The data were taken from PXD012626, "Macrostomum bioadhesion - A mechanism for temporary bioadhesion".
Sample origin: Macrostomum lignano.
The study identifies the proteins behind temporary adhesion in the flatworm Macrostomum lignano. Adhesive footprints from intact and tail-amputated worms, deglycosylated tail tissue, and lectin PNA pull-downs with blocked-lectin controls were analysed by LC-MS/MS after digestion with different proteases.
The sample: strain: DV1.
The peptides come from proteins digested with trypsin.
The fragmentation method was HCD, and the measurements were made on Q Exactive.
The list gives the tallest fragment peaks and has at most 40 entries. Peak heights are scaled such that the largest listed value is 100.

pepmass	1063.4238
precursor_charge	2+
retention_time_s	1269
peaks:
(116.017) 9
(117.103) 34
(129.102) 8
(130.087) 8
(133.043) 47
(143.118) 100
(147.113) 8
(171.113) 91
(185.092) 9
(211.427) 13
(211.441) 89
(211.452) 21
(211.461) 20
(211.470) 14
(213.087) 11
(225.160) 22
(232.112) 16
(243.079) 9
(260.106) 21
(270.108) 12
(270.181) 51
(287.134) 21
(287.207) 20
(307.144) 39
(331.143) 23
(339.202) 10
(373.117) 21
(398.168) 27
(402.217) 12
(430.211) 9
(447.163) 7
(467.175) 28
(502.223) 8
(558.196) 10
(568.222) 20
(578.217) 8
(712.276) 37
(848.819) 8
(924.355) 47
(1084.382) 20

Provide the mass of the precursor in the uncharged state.
The calculation (m/z − 1.00728) × 2 returns 2124.833 Da.

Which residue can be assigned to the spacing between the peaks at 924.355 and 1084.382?
That is a gap of 160.027, so it matches cysteine (C) with carbamidomethylation (residue mass 160.031).

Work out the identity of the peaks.
y1 +K	147.113
y2 +C[+57.0215]	307.144
y3 +C[+57.0215]	467.175
y4 +T	568.222
y6 +GS	712.276
y8 +PD	924.355
y9 +C[+57.0215]	1084.382
y15++	848.819
b2 +AV	171.113
b3 +V	270.181
b4 +C[+57.0215]	430.211
y1-H2O	129.102
y1-NH3	130.087
a2	143.118
a4	402.217
int. PD-CO	185.092
int. PD	213.087
int. VC[+57.0215]-CO	232.112
int. VC[+57.0215]	260.106
int. PDG	270.108
int. C[+57.0215]PD	373.117
int. PDGQ	398.168
immonium C(cam)	133.043

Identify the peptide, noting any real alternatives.
1. AVVC[+57.0215]PDGQSQC[+57.0215]PDGSTC[+57.0215]C[+57.0215]K | secure